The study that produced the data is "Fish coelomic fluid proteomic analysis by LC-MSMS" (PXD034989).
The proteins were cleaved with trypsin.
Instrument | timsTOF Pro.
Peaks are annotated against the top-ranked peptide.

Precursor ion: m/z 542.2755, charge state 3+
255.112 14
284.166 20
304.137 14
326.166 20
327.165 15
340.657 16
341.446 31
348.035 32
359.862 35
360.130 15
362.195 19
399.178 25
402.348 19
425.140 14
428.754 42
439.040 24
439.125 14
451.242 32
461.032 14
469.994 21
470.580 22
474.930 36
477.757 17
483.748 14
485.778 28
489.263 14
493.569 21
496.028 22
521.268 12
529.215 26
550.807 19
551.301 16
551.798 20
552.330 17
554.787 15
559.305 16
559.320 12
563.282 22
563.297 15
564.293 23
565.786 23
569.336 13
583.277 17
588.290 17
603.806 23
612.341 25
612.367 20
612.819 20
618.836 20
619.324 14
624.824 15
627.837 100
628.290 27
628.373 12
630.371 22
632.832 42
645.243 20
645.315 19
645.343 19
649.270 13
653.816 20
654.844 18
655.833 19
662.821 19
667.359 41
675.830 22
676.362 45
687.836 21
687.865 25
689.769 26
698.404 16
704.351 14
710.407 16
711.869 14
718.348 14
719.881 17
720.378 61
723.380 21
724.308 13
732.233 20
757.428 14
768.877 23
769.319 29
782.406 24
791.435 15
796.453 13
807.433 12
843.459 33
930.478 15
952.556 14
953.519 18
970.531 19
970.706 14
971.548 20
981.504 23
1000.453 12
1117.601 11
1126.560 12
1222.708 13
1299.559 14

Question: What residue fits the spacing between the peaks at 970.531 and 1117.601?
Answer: Between the peaks lies a gap of 147.070, matching phenylalanine (F), for which the residue mass is 147.068.

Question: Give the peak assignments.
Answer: y6 at 757.428, y7²⁺ at 428.754, y8 at 970.531, y8²⁺ at 485.778, y9 at 1117.601, y9²⁺ at 559.305, y10²⁺ at 627.837, y11²⁺ at 676.362, y11³⁺ at 451.242, y12²⁺ at 719.881, b7 at 769.319, y5-NH3 at 612.341, y8-NH3 at 953.519, y9-NH3²⁺ at 550.807, y10-H2O²⁺ at 618.836, y10-NH3²⁺ at 619.324, y11-H2O²⁺ at 667.359, y13-NH3²⁺ at 768.877, int. PQT at 327.165, int. HFN at 399.178

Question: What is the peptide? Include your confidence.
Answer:
  ADSPHFNVQRPQTK (99%)